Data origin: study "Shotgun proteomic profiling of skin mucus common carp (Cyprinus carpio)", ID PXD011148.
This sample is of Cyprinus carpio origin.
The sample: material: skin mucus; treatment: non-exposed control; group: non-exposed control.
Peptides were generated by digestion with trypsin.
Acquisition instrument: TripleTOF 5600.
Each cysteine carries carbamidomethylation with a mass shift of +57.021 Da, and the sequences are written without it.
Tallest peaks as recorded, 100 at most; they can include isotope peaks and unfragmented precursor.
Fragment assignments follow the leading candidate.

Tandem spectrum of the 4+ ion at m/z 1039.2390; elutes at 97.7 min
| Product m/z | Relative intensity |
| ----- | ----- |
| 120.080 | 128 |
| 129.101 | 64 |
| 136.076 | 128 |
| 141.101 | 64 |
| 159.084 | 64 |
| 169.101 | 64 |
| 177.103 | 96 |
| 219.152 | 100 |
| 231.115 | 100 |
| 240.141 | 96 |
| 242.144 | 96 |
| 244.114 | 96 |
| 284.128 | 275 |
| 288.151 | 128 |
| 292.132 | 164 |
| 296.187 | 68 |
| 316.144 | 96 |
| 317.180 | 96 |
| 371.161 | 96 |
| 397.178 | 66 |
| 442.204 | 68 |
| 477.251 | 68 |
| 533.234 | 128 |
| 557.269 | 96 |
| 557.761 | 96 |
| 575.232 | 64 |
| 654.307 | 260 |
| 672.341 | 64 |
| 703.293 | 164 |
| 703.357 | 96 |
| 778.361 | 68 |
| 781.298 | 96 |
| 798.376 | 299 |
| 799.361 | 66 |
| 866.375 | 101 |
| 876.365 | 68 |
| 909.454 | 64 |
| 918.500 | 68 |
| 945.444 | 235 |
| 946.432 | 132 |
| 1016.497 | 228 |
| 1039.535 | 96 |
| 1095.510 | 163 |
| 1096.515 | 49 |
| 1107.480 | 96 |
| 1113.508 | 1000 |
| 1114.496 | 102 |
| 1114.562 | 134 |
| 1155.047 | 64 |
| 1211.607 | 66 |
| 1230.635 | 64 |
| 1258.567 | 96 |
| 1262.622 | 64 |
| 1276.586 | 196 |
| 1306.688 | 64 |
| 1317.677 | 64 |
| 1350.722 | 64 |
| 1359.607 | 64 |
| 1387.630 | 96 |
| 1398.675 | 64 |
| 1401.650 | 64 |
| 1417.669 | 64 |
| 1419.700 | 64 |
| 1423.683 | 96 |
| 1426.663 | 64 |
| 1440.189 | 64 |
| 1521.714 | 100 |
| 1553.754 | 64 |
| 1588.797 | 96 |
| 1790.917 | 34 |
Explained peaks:
120.080: imm F
136.076: imm Y
177.103: a2
284.128: internal PAD
292.132: b3
371.161: internal SPAD
442.204: b5-H2O
557.269: y11++
654.307: y6
798.376: y8
945.444: y9
1095.510: y11-H2O
1096.515: y11-H2O isotope
1113.508: y11
1258.567: y12-H2O
1276.586: y12
1387.630: y13-NH3
1553.754: b14
Candidates, best first:
* GFSPADSLTFKWTDYNTKELSDFVQYPAFGSGGEYTK - 0.60
* something unlisted - 0.40